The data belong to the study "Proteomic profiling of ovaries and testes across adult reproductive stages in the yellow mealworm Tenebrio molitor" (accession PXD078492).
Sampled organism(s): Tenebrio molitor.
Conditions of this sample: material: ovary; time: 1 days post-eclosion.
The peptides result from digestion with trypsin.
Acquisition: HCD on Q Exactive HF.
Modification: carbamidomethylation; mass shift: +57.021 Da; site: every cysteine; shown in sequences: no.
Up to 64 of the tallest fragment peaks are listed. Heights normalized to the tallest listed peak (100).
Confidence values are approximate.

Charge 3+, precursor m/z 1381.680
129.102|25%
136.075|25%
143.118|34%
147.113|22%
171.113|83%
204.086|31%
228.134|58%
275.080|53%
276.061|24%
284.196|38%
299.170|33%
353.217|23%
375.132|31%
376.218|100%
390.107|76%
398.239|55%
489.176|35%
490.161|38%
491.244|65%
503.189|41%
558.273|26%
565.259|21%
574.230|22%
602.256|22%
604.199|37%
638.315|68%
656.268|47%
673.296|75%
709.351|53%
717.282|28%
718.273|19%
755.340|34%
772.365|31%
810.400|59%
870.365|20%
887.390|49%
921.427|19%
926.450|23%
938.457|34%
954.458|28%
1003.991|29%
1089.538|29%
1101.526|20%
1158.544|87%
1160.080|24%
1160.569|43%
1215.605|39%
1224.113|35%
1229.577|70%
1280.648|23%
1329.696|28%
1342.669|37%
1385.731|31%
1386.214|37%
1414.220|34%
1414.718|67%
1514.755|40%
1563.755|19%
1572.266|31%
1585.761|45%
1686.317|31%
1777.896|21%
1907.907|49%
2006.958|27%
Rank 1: VALNCDVDLDSNGPLIQAAAVVGHQGWLAGYQTAFDTQK
Match confidence: near certain
Other possibilities: none
Modified residues: only the fixed ones | Chemical formula: C182H280N50O59S | Cleavages seen: 29 of 38 | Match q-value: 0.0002 | Protein: Voltage-dependent anion-selective channel (GEV33_012899, A0A8J6H801) | Residues whose order the peaks leave open: V1-A2, S11-N12, P14-L15, A18-V21, G23-H24, G26-W27, T37-Q38
Explained peaks: y1 at 147.113, y3 at 376.218, y4 at 491.244, y5 at 638.315, y6 at 709.351, y7 at 810.400, y8 at 938.457, y9 at 1101.526, y10 at 1158.544, y11 at 1229.577, y12 at 1342.669, y14 at 1585.761, y17 at 1907.907, y17 2+ at 954.458, y18 at 2006.958, y18 2+ at 1003.991, y22 2+ at 1160.080, y23 2+ at 1224.113, y24 2+ at 1280.648, y26 2+ at 1385.731, y27 2+ at 1414.220, y29 2+ at 1514.755, y30 2+ at 1572.266, y32 2+ at 1686.317, b2 at 171.113, b3 at 284.196, b4 at 398.239, b5 at 558.273, b6 at 673.296, b7 at 772.365, b8 at 887.390, b24 2+ at 1215.605, y1-H2O at 129.102, y8-NH3 at 921.427, y30-NH3 2+ at 1563.755, b6-NH3 at 656.268, b7-NH3 at 755.340, b8-NH3 at 870.365, a2 at 143.118, internal LN at 228.134, internal NC at 275.080, internal ALN at 299.170, internal CDV at 375.132, internal NCD at 390.107, internal NCDV at 489.176, internal CDVD at 490.161, internal LNCD at 503.189, imm Y at 136.075, y27 2+ isotope at 1414.718